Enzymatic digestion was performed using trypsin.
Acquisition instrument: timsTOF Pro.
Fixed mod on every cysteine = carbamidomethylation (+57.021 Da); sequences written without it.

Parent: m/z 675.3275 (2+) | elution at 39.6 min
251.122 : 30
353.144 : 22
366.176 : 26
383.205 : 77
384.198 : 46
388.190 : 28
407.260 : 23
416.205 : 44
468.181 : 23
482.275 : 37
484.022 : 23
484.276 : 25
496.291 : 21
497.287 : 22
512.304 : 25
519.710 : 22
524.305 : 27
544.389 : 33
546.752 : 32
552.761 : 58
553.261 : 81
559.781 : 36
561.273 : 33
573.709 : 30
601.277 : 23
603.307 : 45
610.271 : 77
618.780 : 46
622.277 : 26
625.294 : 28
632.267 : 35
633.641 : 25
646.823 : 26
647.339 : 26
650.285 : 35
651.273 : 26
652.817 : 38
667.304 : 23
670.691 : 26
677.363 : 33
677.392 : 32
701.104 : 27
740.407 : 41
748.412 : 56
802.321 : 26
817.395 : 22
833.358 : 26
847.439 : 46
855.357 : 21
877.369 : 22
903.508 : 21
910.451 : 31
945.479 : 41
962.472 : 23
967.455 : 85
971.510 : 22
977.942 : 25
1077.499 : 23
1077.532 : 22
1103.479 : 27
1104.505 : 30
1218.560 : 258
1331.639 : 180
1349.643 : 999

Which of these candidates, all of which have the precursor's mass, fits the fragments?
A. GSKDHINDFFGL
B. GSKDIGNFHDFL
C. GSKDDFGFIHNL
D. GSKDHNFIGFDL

The peptide is GSKDDFGFIHNL (C). How many b and y ions match? 6 for A, 6 for B, 13 for C and 6 for D.

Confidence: 99%
Explained peaks:
b11: 1218.560
b9: 967.455
y3: 383.205
b10++: 552.761
y7: 847.439
y10++: 603.307
b6-H2O: 632.267
b6: 650.285
b10: 1104.505
b4: 388.190
y3-NH3: 366.176
y11++: 646.823
y9: 1077.499
b11-NH3++: 601.277
y8: 962.472
y4: 496.291